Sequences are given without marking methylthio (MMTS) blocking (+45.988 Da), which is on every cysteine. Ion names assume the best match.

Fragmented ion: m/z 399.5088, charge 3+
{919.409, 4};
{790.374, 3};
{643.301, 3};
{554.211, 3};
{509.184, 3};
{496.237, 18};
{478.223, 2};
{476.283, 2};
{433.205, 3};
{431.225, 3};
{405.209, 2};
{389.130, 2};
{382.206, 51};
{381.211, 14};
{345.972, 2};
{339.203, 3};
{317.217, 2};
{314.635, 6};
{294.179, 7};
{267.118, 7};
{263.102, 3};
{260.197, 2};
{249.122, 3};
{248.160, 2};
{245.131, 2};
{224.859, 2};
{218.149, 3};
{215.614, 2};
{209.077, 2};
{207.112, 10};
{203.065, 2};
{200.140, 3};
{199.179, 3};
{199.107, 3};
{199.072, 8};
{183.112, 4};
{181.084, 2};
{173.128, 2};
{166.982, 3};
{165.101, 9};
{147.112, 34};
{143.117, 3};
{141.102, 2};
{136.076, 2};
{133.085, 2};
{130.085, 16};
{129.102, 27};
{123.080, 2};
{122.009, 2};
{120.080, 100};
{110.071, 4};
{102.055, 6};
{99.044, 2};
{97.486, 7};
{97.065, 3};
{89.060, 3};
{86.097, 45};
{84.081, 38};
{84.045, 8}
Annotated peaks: 147.112 is y(1) | 294.179 is y(2) | 381.211 is y(3) | 496.237 is y(4) | 643.301 is y(5) | 790.374 is y(6) | 919.409 is y(7) | 554.211 is b(4) | 129.102 is y(1)-18 | 130.085 is y(1)-17 | 478.223 is y(4)-18 | 389.130 is b(3)-18 | 122.009 is a(1) | 203.065 is int DS | 263.102 is int FD | 405.209 is int KEF | 84.045 is imm(E-18) | 84.081 is imm(K-17) | 102.055 is imm(E) | 120.080 is imm(F)
Candidate: CKEFFDSFK (0.99)
Mods: only the fixed ones
Formula: C55H77N11O15S2
Theoretical neutral mass: 1195.5042 Da
Explained intensity: 57%
Protein match: Valine/tyrosine/tryptophan amino-acid permease 1 (TAT1, P38085)
Taxon: Saccharomyces cerevisiae
Precursor neutral mass: 1195.505 Da
Order not shown by the fragments: C1-K2

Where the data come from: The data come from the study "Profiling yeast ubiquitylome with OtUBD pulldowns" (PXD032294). The material is from Saccharomyces cerevisiae. The protease here was trypsin. Spectra were acquired on Q Exactive.